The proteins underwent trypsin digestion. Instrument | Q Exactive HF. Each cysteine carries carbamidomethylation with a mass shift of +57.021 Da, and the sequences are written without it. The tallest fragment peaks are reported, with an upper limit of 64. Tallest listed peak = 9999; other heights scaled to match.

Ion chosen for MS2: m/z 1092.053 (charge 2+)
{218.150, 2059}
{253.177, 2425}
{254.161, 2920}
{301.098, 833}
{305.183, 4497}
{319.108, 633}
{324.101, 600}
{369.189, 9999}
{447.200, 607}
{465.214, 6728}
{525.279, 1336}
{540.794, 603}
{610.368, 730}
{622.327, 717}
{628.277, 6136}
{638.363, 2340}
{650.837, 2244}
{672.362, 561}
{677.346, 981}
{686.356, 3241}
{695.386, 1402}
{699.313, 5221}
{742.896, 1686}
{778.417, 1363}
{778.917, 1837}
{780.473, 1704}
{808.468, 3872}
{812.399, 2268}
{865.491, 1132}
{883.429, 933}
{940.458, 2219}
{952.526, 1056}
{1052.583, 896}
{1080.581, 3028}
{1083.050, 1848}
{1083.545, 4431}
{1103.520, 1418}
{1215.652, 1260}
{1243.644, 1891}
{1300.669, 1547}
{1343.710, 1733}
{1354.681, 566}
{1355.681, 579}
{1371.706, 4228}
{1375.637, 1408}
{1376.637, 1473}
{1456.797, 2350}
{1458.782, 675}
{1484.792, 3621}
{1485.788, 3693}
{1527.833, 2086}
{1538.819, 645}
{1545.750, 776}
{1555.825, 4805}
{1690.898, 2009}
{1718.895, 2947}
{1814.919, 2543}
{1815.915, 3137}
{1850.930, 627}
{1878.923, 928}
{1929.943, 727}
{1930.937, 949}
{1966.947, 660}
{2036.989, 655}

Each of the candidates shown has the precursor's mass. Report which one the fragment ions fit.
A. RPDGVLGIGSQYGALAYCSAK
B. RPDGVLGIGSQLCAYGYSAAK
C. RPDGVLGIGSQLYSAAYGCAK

Best fit: A

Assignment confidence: almost certain
Assignments: 369.189: b3, 465.214: y4, 628.277: y5, 699.313: y6, 1555.825: b16, 305.183: y3, 1083.545: precursor-NH3++, 1371.706: b14, 808.468: b8, 1485.788: b15 isotope, 1484.792: b15, 686.356: b14++, 1815.915: y18 isotope, 1080.581: b11, 1718.895: b17, 254.161: b2, 1814.919: y18, 1456.797: a15, 638.363: b6, 812.399: y7, 650.837: b13++, 940.458: y9, 1527.833: a16, 218.150: y2, 1690.898: a17, 1243.644: b12, 1083.050: precursor-H2O++, 778.917: b16++ isotope, 1343.710: a14, 780.473: a8, 742.896: b15++, 1300.669: b13, 1376.637: y13 isotope, 1103.520: y10, 1375.637: y13, 695.386: b7, 778.417: b16++, 525.279: b5, 1215.652: a12, 865.491: b9, 952.526: b10, 677.346: b14-H2O++, 1930.937: y19 isotope, 883.429: y8, 1878.923: b18, 1052.583: a11, 301.098: int CSA-H2O, 1545.750: y15, 610.368: a6, 1929.943: y19, 622.327: b12++, 2036.989: b20, 319.108: int CSA, 1850.930: a18, 447.200: y4-H2O, 540.794: b11++, 324.101: int YC, 1355.681: b14-NH3 isotope, 1354.681: b14-NH3